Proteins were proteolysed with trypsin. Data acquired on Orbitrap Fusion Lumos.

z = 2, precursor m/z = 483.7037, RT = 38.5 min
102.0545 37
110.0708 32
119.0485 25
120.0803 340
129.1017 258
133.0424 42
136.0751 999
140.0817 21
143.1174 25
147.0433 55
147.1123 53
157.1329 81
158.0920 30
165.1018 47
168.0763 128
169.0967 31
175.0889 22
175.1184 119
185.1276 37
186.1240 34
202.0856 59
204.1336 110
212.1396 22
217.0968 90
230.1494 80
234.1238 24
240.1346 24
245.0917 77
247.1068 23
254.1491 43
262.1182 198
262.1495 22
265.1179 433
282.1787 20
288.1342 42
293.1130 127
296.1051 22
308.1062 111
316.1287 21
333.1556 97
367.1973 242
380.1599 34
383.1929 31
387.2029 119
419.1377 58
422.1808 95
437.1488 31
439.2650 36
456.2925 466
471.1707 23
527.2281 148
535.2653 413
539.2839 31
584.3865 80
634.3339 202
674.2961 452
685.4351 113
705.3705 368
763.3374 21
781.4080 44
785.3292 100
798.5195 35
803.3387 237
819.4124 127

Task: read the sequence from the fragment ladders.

The precursor m/z of 483.7037 at charge 2+ translates to a neutral mass of 965.393 Da.

The y ladder begins at 19.018 (water plus a proton) and is read from the C-terminus:
y1 147.1123: +128.0945 = K
y2 204.1336: +57.0213 = G
y3 367.1973: +163.0637 = Y
y4 527.2281: +160.0308 = C(+57.02)
y5 674.2961: +147.0680 = F
y6 803.3387: +129.0426 = E
From the final y ion to the full peptide (MH+): 163.06 = Y

The assignment is YEFC[Carbamidomethyl]YGK, and calculation gives its mass as 965.395 Da.

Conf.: secure, 99%
Peaks accounted for: 102.0545 [imm(E)], 120.0803 [imm(F)], 129.1017 [y1-H2O], 133.0424 [imm(C(cam))], 136.0751 [imm(Y)], 147.1123 [y1], 186.1240 [y2-H2O], 204.1336 [y2], 265.1179 [a2], 293.1130 [b2], 308.1062 [internal FC[Carbamidomethyl]], 367.1973 [y3], 419.1377 [internal EFC[Carbamidomethyl]-H2O], 437.1488 [internal EFC[Carbamidomethyl]], 471.1707 [internal FC[Carbamidomethyl]Y], 527.2281 [y4], 674.2961 [y5], 785.3292 [y6-H2O], 803.3387 [y6]